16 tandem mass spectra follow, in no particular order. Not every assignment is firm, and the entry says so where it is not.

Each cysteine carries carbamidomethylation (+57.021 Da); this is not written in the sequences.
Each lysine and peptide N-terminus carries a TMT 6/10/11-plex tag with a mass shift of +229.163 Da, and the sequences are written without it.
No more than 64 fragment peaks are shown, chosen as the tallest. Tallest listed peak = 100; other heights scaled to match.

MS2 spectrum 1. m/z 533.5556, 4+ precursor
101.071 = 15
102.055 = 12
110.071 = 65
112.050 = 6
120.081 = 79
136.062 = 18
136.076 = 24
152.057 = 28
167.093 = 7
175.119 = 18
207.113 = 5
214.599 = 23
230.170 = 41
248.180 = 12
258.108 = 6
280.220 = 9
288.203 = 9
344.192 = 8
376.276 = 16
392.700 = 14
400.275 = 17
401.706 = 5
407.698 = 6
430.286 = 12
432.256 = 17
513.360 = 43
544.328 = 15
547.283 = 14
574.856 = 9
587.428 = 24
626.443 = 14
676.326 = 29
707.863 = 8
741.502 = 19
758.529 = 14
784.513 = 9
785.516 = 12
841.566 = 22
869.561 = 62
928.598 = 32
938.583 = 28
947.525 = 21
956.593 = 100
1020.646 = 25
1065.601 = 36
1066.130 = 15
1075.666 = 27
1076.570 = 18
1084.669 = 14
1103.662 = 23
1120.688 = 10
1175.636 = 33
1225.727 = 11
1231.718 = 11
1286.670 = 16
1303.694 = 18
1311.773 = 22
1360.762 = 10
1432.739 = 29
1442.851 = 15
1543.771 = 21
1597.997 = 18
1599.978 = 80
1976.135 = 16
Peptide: SAVGFEYQGKTEK
ID confidence: 90%
Next best: nothing close
Precursor mass error: +0.2 ppm
Intensity explained: 18%
Species: Homo sapiens
Assigned peaks: imm Q = 101.071 | imm E = 102.055 | imm F = 120.081 | imm Y = 136.076 | intact tag = 230.170 | y1 = 376.276 | b4 = 544.328 | y6++ = 574.856 | y5 = 1020.646 | y7 = 1311.773

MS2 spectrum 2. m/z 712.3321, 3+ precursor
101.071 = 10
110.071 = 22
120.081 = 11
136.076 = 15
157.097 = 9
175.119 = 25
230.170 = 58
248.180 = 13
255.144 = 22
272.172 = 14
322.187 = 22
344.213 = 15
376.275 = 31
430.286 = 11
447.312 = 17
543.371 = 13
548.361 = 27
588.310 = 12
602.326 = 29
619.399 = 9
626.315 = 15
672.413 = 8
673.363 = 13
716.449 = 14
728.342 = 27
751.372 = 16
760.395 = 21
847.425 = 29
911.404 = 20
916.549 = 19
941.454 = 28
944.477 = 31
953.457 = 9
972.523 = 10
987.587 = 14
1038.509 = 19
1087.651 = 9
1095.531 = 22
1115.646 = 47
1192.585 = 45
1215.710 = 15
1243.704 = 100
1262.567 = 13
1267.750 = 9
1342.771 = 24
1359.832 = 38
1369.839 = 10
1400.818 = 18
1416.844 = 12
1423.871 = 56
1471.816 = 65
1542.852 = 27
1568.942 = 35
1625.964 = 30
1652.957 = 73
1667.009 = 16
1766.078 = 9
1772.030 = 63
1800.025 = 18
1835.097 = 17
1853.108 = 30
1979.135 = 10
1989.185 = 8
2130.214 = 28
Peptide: NPDGDVGGPWCYTTNPR
ID confidence: 90%
Next best: nothing close
Precursor mass error: +0.2 ppm
Intensity explained: 18%
Species: Homo sapiens
Assigned peaks: imm Y = 136.076 | y1 = 175.119 | intact tag = 230.170 | y2-NH3 = 255.144 | y2 = 272.172 | b1 = 344.213 | y5 = 588.310 | b5 = 728.342 | y6 = 751.372 | y7 = 911.404 | b8 = 941.454 | b9 = 1038.509

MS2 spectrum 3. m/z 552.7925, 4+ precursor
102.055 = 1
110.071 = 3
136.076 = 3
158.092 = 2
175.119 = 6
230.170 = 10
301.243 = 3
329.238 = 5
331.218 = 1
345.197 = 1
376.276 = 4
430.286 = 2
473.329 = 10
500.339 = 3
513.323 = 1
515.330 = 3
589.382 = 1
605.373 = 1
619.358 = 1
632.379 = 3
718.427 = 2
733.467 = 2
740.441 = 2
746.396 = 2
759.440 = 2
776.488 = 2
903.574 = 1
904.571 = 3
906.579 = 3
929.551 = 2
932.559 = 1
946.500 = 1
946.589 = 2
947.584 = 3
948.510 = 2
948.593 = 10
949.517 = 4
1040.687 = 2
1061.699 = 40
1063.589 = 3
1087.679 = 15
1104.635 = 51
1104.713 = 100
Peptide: TVTESSSSHPPEPQGLGLR
ID confidence: 90%
Next best: nothing close
Precursor mass error: +1.1 ppm
Intensity explained: 12%
Species: Homo sapiens
Assigned peaks: imm E = 102.055 | imm H = 110.071 | y1-NH3 = 158.092 | y1 = 175.119 | intact tag = 230.170 | b1 = 331.218 | b2 = 430.286 | b3-H2O = 513.323 | y5 = 515.330 | y7 = 740.441 | y9-NH3 = 949.517 | y10 = 1063.589

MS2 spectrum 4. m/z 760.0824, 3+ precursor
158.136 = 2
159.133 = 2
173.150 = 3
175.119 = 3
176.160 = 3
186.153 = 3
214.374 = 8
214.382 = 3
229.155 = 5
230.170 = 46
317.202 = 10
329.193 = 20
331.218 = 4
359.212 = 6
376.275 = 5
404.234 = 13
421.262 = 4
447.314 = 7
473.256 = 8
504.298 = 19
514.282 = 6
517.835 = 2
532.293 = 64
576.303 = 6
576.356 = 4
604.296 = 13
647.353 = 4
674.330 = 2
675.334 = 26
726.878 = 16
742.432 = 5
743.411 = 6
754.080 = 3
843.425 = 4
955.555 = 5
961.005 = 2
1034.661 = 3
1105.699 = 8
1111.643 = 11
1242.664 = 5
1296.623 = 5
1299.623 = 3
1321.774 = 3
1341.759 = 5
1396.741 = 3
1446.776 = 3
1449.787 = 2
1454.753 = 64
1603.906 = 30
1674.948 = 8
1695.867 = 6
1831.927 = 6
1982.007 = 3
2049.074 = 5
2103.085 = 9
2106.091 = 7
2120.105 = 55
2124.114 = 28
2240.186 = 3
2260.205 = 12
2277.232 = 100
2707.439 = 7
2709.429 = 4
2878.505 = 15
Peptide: ENMAPANSEATKEAK
ID confidence: 99%
Next best: nothing close
Precursor mass error: +0.5 ppm
Intensity explained: 25%
Species: Homo sapiens
Assigned peaks: intact tag = 230.170 | a1 = 331.218 | b1 = 359.212 | y1 = 376.275 | y2 = 447.314 | b2 = 473.256 | y5++ = 517.835 | a3 = 576.303 | y3 = 576.356 | b3 = 604.296 | b4 = 675.334 | precursor-H2O+++ = 754.080 | b6 = 843.425 | y5 = 1034.661 | y6 = 1105.699 | y8 = 1321.774 | y11 = 1603.906 | y12 = 1674.948 | b13 = 1831.927

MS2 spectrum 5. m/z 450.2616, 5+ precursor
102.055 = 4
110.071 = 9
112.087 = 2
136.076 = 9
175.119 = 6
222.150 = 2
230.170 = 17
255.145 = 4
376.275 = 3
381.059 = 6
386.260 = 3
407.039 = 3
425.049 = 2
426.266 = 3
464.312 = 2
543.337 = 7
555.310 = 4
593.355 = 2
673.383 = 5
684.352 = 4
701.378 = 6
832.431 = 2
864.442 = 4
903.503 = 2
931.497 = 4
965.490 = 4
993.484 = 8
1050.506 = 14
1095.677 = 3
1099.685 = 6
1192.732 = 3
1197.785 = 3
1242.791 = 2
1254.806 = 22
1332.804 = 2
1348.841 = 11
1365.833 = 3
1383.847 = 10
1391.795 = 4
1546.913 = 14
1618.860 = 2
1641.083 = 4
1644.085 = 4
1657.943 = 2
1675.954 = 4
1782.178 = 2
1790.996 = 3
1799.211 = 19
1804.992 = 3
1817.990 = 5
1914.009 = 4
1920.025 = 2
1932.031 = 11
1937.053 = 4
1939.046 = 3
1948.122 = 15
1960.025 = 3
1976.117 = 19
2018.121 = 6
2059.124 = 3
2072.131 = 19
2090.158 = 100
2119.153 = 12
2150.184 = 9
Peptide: GREEYEGPNKKPR
ID confidence: 99%
Next best: nothing close
Precursor mass error: -1.1 ppm
Intensity explained: 40%
Species: Homo sapiens
Assigned peaks: imm E = 102.055 | imm R-NH3 = 112.087 | imm Y = 136.076 | y1 = 175.119 | b2++ = 222.150 | intact tag = 230.170 | y2-NH3 = 255.145 | b2-NH3 = 426.266 | b3-NH3 = 555.310 | a4 = 673.383 | b4-NH3 = 684.352 | b4 = 701.378 | b5 = 864.442 | a6 = 965.490 | b6 = 993.484 | b7 = 1050.506 | y6 = 1197.785 | y7 = 1254.806 | y8-H2O = 1365.833 | y8 = 1383.847 | y9 = 1546.913 | b10 = 1618.860 | y10-H2O = 1657.943 | y10 = 1675.954 | y11 = 1804.992 | a11 = 1948.122 | b11 = 1976.117

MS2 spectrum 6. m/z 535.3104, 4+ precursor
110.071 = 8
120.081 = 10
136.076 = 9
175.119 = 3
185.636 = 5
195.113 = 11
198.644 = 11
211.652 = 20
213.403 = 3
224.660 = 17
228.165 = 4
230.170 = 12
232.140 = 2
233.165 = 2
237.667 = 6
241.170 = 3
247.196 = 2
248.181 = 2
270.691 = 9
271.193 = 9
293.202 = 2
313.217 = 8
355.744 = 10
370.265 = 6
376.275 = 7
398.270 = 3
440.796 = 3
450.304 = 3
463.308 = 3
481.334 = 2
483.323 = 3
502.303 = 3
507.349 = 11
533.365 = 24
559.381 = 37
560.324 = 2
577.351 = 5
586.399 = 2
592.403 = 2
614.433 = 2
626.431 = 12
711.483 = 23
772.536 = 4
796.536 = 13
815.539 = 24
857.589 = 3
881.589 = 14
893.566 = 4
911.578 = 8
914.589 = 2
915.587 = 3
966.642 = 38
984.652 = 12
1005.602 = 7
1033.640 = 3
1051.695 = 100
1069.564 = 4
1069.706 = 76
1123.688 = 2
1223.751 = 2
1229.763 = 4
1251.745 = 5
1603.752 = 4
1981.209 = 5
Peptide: KLDPPGGQFYNSK
ID confidence: 90%
Next best: nothing close
Precursor mass error: -0.7 ppm
Intensity explained: 13%
Species: Homo sapiens
Assigned peaks: imm F = 120.081 | imm Y = 136.076 | intact tag = 230.170 | y1 = 376.275 | y2 = 463.308 | y3-NH3 = 560.324 | y3 = 577.351 | b3 = 815.539 | b7 = 1123.688 | a8 = 1223.751 | b8 = 1251.745

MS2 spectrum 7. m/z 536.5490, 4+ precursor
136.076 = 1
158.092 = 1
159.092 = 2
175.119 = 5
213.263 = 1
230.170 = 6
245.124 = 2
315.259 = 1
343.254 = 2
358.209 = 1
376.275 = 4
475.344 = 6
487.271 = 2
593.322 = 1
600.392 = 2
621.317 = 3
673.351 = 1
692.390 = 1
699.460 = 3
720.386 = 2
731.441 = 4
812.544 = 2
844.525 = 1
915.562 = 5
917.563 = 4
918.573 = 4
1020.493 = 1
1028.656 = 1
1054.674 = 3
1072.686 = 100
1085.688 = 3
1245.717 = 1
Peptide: EQWPQCPTIKEIR
ID confidence: 90%
Next best: nothing close
Precursor mass error: +0.4 ppm
Intensity explained: 12%
Species: Homo sapiens
Assigned peaks: y1-NH3 = 158.092 | imm W = 159.092 | y1 = 175.119 | intact tag = 230.170 | b2 = 487.271 | b3 = 673.351 | y7 = 1085.688 | y8 = 1245.717

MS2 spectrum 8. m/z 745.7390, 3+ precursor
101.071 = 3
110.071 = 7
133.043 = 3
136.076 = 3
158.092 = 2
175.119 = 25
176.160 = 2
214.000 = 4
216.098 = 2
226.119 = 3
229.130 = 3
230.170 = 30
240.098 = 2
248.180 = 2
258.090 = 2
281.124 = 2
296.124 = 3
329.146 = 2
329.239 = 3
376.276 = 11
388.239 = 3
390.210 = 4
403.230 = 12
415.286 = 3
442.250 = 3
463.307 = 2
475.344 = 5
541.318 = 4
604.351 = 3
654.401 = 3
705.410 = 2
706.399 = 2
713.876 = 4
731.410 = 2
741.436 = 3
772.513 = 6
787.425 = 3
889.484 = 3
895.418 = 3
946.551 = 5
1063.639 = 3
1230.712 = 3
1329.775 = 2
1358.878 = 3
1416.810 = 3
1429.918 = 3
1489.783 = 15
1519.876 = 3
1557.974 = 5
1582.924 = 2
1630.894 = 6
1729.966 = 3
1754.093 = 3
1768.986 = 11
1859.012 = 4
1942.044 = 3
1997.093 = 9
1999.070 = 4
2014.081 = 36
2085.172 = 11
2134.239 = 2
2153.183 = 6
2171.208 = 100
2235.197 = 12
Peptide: M(+15.99)EVISLQNEKADLDR
ID confidence: 90%
Next best: nothing close
Precursor mass error: -1.4 ppm
Intensity explained: 31%
Species: Homo sapiens
Assigned peaks: imm Q = 101.071 | y1-NH3 = 158.092 | y1 = 175.119 | intact tag = 230.170 | y3 = 403.230 | b2-CH4SO = 442.250 | b3-CH4SO = 541.318 | b4-CH4SO = 654.401 | b5-CH4SO = 741.436 | b5-H2O = 787.425 | y6 = 946.551 | b10-CH4SO = 1582.924 | y12 = 1630.894 | y13 = 1729.966 | b12-CH4SO = 1768.986 | y14 = 1859.012 | b14-CH4SO = 1997.093 | precursor = 2235.197

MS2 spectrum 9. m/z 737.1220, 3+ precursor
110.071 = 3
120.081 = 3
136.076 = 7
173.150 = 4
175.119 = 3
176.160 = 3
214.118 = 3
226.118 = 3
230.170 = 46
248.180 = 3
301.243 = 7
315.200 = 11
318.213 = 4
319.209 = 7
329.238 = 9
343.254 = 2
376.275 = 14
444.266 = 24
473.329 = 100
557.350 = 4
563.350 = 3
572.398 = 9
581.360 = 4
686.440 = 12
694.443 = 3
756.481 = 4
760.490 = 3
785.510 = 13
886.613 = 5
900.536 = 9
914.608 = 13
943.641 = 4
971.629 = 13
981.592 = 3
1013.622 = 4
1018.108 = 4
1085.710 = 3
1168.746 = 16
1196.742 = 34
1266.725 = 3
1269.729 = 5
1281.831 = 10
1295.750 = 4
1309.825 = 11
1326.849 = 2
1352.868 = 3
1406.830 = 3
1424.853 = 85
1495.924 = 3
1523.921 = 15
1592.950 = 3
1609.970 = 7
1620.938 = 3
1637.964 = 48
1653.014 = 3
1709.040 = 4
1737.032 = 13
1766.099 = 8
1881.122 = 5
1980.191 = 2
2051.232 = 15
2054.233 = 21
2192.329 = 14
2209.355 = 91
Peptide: VDLKGPQIDVNVPK
ID confidence: 99%
Next best: nothing close
Precursor mass error: -0.4 ppm
Intensity explained: 82%
Species: Homo sapiens
Assigned peaks: VN internal = 214.118 | PQ internal = 226.118 | intact tag = 230.170 | a1 = 301.243 | b1 = 329.238 | y1 = 376.275 | b2 = 444.266 | y2 = 473.329 | b3 = 557.350 | y3 = 572.398 | y4 = 686.440 | y5 = 785.510 | a4 = 886.613 | y6 = 900.536 | b4 = 914.608 | a5 = 943.641 | b5 = 971.629 | y7 = 1013.622 | a7 = 1168.746 | b7 = 1196.742 | a8 = 1281.831 | y10 = 1295.750 | b8 = 1309.825 | b9-H2O = 1406.830 | b9 = 1424.853 | a10 = 1495.924 | b10 = 1523.921 | a11 = 1609.970 | b11-NH3 = 1620.938 | b11 = 1637.964 | y11 = 1653.014 | a12 = 1709.040 | b12 = 1737.032 | y12 = 1766.099 | y13 = 1881.122 | precursor = 2209.355

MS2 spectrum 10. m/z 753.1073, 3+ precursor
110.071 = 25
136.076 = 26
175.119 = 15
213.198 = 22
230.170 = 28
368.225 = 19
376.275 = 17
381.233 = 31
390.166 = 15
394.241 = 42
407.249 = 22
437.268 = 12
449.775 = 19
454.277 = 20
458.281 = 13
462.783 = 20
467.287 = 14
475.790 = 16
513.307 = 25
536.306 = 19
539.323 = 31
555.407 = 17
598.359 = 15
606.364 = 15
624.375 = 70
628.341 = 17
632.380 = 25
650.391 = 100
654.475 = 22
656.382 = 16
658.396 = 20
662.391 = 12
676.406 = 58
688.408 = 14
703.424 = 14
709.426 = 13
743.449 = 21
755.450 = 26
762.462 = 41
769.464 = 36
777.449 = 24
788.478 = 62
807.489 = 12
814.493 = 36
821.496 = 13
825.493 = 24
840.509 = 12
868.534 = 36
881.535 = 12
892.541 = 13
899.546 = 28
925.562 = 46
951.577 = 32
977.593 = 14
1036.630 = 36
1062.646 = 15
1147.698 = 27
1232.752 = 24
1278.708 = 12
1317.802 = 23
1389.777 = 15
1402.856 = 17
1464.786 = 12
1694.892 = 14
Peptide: DLPTVLPPGFTIGAICK
ID confidence: 90%
Next best: nothing close
Precursor mass error: +1.9 ppm
Intensity explained: 13%
Species: Homo sapiens
Assigned peaks: intact tag = 230.170 | y1 = 376.275 | b2 = 458.281 | y2 = 536.306 | b4 = 656.382 | b5 = 755.450 | y5 = 777.449 | b6 = 868.534 | b8 = 1062.646 | y11 = 1389.777

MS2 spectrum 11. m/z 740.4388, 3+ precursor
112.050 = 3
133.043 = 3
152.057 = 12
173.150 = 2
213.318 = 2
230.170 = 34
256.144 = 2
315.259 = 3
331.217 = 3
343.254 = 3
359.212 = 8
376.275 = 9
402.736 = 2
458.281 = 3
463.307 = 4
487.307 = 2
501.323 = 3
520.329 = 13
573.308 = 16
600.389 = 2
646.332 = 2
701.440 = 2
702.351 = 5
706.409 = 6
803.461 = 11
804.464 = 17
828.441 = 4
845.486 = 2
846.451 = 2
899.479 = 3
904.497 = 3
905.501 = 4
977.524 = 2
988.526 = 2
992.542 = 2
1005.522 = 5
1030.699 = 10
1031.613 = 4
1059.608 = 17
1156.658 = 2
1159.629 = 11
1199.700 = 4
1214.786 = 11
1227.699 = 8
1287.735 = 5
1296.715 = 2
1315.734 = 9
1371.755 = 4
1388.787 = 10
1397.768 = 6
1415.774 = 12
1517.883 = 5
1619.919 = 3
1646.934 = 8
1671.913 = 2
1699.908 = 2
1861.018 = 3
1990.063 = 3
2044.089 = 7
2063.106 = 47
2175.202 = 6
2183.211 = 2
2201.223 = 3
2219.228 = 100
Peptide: IGTVTSGCPSPSLKK
ID confidence: 90%
Next best: nothing close
Precursor mass error: -0.8 ppm
Intensity explained: 18%
Species: Homo sapiens
Assigned peaks: imm C(cam) = 133.043 | intact tag = 230.170 | a1 = 315.259 | b1 = 343.254 | y1 = 376.275 | b3 = 501.323 | b4 = 600.389 | b5 = 701.440 | b7 = 845.486 | a8 = 977.524 | b8 = 1005.522 | y5 = 1030.699 | y7 = 1214.786 | y11 = 1619.919

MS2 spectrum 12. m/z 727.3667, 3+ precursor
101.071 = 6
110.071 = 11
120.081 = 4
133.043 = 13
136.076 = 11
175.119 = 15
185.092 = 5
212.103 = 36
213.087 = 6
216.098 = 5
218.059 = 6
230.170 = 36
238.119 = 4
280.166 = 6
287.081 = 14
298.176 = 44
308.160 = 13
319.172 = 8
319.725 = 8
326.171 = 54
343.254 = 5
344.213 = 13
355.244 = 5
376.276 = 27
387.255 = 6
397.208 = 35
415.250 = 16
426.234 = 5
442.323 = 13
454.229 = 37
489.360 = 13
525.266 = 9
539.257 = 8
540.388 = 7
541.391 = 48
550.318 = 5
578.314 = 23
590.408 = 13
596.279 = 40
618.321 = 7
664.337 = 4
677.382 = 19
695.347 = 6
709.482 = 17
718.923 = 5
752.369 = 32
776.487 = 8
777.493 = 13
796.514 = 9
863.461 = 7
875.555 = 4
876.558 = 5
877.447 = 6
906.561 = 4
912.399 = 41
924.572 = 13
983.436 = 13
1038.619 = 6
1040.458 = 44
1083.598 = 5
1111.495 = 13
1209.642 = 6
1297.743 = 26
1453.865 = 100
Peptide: M(+15.99)MVGVNISDEQLGSIADR
ID confidence: 45%
Next best: MM(+15.99)VGVNISDEQLGSIADR (15%); none of these (40%)
Positional isomers that this scan does not fully resolve.
Assigned peaks for the leading candidate: imm Q = 101.071 | y1 = 175.119 | intact tag = 230.170 | y15+++ = 525.266 | y6 = 618.321 | b4 = 664.337 | b6 = 877.447

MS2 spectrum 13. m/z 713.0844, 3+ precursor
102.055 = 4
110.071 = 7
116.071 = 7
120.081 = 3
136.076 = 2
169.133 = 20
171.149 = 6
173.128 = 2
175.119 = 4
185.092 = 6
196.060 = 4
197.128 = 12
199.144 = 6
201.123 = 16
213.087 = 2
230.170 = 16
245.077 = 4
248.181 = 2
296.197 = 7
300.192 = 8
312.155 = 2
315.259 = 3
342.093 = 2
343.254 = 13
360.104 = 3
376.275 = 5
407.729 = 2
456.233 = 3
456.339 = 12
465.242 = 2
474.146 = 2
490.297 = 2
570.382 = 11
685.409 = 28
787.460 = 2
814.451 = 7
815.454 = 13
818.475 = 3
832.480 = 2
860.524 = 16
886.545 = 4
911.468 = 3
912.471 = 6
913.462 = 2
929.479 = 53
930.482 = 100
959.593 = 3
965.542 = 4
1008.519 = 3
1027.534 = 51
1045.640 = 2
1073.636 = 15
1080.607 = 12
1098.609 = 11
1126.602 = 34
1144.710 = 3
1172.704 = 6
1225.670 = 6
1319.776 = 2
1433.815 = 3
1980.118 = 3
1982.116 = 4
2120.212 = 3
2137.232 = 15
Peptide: KGTDVNVFNTILTTR
ID confidence: 90%
Next best: nothing close
Precursor mass error: +0.2 ppm
Intensity explained: 16%
Species: Homo sapiens
Assigned peaks: imm F = 120.081 | y1 = 175.119 | intact tag = 230.170 | y4 = 490.297 | y7 = 818.475 | b4 = 860.524 | b5 = 959.593 | y8 = 965.542 | a6 = 1045.640 | b6 = 1073.636 | a7 = 1144.710 | b7 = 1172.704 | b8 = 1319.776 | b9 = 1433.815 | precursor = 2137.232

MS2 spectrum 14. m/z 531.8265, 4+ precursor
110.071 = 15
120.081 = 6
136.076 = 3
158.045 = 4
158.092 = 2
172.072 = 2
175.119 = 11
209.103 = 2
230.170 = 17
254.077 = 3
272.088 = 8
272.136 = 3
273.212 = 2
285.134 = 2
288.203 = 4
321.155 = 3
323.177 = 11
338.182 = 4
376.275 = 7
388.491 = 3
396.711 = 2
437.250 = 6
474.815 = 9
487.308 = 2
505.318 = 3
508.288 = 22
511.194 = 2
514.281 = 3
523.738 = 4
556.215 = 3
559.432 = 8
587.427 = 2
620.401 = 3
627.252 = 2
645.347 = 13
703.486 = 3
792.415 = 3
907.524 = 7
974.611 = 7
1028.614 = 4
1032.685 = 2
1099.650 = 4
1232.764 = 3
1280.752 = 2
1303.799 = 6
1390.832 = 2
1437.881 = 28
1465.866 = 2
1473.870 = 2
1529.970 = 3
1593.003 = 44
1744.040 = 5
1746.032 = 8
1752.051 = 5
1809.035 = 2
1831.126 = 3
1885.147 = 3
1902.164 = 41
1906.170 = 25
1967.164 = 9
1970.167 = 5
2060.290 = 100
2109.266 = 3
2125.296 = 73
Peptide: KM(+15.99)SAAEAVKEK
ID confidence: 90%
Next best: nothing close
Precursor mass error: -1.2 ppm
Intensity explained: 10%
Species: Homo sapiens
Assigned peaks: intact tag = 230.170 | y1 = 376.275 | y2-H2O = 487.308 | y2 = 505.318 | a1 = 559.432 | b1 = 587.427 | b6-CH4SO = 1028.614 | y5 = 1032.685 | b7-CH4SO = 1099.650 | y7 = 1232.764 | y8 = 1303.799 | y9 = 1390.832 | y10-CH4SO = 1473.870

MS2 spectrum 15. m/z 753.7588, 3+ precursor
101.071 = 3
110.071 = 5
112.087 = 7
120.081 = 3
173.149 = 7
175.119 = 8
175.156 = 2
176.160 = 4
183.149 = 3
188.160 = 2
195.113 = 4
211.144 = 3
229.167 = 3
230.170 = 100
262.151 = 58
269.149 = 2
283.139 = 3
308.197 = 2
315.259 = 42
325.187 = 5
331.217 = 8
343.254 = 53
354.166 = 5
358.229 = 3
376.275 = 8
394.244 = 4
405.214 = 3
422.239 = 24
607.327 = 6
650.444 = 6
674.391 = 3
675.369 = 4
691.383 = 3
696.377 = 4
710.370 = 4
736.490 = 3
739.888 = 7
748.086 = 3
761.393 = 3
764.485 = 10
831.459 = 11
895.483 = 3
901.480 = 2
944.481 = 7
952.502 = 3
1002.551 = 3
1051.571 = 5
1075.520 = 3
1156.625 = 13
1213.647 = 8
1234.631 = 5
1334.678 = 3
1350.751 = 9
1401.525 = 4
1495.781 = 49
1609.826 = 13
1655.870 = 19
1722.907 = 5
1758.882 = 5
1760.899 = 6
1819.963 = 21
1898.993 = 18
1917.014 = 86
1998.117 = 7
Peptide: IPPLNPGQGPGPNKGDSR
ID confidence: 99%
Next best: nothing close
Precursor mass error: +0.4 ppm
Intensity explained: 78%
Species: Homo sapiens
Assigned peaks: imm Q = 101.071 | imm R-NH3 = 112.087 | y1 = 175.119 | PL-CO internal = 183.149 | PP internal = 195.113 | PL internal = 211.144 | intact tag = 230.170 | y2 = 262.151 | PGQ internal = 283.139 | PPL internal = 308.197 | a1 = 315.259 | PLN internal = 325.187 | b1 = 343.254 | PPLN internal = 422.239 | y10++ = 607.327 | b4 = 650.444 | a5 = 736.490 | y13-NH3++ = 739.888 | precursor-NH3+++ = 748.086 | b5 = 764.485 | y16-H2O++ = 901.480 | y7 = 1002.551 | y9 = 1156.625 | y10 = 1213.647 | y13 = 1495.781 | y14 = 1609.826 | y15 = 1722.907 | y16 = 1819.963 | y17-H2O = 1898.993 | y17 = 1917.014 | b16 = 1998.117

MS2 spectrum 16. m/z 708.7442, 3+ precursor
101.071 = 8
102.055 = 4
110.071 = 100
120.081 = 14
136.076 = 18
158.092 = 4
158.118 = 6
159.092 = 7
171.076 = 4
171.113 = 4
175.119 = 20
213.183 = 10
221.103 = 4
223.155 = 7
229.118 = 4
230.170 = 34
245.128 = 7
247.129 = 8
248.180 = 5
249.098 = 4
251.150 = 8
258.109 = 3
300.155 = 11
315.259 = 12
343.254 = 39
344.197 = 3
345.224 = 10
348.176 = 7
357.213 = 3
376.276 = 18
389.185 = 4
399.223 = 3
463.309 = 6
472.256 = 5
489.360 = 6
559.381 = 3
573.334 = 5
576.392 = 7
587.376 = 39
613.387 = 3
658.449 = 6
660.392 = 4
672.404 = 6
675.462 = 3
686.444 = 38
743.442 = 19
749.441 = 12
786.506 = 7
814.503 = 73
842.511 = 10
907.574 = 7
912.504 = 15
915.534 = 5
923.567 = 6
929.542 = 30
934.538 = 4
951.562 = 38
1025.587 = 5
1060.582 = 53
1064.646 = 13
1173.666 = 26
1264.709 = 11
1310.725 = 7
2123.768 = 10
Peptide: IPFVQHLMSVAVVEAVR
ID confidence: 99%
Next best: nothing close
Precursor mass error: -1.0 ppm
Intensity explained: 80%
Species: Homo sapiens
Assigned peaks: imm Q = 101.071 | imm E = 102.055 | imm H = 110.071 | imm F = 120.081 | y1-NH3 = 158.092 | VA internal = 171.113 | y1 = 175.119 | HL-CO internal = 223.155 | VE internal = 229.118 | intact tag = 230.170 | PF internal = 245.128 | HL internal = 251.150 | VEA internal = 300.155 | a1 = 315.259 | b1 = 343.254 | PFV internal = 344.197 | y3 = 345.224 | SVAV internal = 357.213 | MSVA internal = 389.185 | AVVE internal = 399.223 | PFVQ internal = 472.256 | a3 = 559.381 | y5 = 573.334 | b3 = 587.376 | a4 = 658.449 | y6 = 672.404 | b4 = 686.444 | y7 = 743.442 | a5 = 786.506 | b5 = 814.503 | y8 = 842.511 | a6 = 923.567 | y9 = 929.542 | b6-NH3 = 934.538 | b6 = 951.562 | y10 = 1060.582 | b7 = 1064.646 | y11 = 1173.666 | b9-H2O = 1264.709 | y12 = 1310.725

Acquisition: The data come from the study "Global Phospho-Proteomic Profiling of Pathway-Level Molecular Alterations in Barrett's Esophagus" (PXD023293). This one is from Homo sapiens. For digestion, trypsin was used. Which instrument? Q Exactive HF-X. Multiply charged fragments may be listed at their singly charged m/z, since the data were charge-deconvoluted.